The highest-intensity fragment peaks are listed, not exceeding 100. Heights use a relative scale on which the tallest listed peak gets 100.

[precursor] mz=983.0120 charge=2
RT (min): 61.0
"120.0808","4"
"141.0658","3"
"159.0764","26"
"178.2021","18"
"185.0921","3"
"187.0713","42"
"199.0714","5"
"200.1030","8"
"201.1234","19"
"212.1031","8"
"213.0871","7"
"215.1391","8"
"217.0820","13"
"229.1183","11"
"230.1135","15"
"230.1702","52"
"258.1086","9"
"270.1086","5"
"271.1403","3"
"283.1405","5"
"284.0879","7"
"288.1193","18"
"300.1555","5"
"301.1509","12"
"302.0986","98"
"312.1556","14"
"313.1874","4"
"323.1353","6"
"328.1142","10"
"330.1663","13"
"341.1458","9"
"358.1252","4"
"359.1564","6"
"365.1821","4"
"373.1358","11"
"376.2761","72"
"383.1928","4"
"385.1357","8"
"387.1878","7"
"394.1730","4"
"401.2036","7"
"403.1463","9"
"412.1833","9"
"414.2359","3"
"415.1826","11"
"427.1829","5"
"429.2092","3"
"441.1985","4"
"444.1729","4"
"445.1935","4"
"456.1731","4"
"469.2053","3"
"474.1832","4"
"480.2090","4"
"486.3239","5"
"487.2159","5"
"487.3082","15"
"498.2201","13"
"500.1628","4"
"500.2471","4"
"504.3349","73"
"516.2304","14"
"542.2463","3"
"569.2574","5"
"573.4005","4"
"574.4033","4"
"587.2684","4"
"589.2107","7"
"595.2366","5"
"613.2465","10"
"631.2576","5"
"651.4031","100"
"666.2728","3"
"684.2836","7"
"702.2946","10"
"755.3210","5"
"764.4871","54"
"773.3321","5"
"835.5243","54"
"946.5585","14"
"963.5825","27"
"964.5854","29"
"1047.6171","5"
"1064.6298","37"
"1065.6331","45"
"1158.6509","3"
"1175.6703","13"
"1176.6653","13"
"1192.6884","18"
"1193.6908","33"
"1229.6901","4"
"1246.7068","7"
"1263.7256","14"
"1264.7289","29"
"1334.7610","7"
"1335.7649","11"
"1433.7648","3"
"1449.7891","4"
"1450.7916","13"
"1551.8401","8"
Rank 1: DADLTDAAQTQALFQK(+229.16) (0.99)
Modified residues: a TMT 6/10/11-plex tag on K16
Formula: C82[13C]4H138N21[15N]O30
Precursor mass error: +2.1 ppm
Bonds covered: 14 of 15
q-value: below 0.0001
Protein's organism: Mus musculus
Measured neutral mass: 1964.009 Da
Identified fragments: 651.40: y3; 302.10: b3; 504.33: y2; 376.28: y1; 835.52: y5; 764.49: y4; 230.17: whole tag; 1065.63: y7 M+1; 187.07: b2; 1064.63: y7; 964.59: y6 M+1; 963.58: y6; 159.08: a2; 201.12: int(DL-CO); 1192.69: y8; 288.12: int(TDA); 230.11: int(QT); 487.31: y2-NH3; 516.23: b5; 312.16: int(DLT-H2O); 946.56: y6-NH3; 1263.73: y9; 1176.67: y8-NH3 M+1; 217.08: int(TD); 330.17: int(DLT); 498.22: b5-H2O; 1175.67: y8-NH3; 301.15: int(AQT); 229.12: int(DL); 415.18: b4; 613.25: b6-H2O; 702.29: b7; 258.11: int(DAA); 212.10: int(QT-H2O); 215.14: int(LT); 200.10: int(AQ); 684.28: b7-H2O; 387.19: a4; 1246.71: y9-NH3; 401.20: int(ADLT); 284.09: b3-H2O; 1334.76: y10; 359.16: int(TDAA); 755.32: b8-H2O; 486.32: y2-H2O; 199.07: int(TD-H2O); 300.16: int(ADL); 773.33: b8; 270.11: int(TDA-H2O); 631.26: b6; 283.14: int(AQT-H2O); 1449.79: y11; 120.08: immonium F; 445.19: int(DLTD); 313.19: int(QAL); 429.21: int(AQTQ); 271.14: int(AAQ); 414.24: int(TQAL)

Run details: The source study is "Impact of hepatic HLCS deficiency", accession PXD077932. Source organism: Mus musculus. Sample details: run type: fraction series; material: liver; genotype: Hlcs floxed; time: 24 h fasted; tmt mix: eGFP-injected control and iCre-injected Hlcs liver knockout; fraction: 17. Protein digestion was performed with trypsin. These are HCD spectra acquired on Orbitrap Fusion Lumos.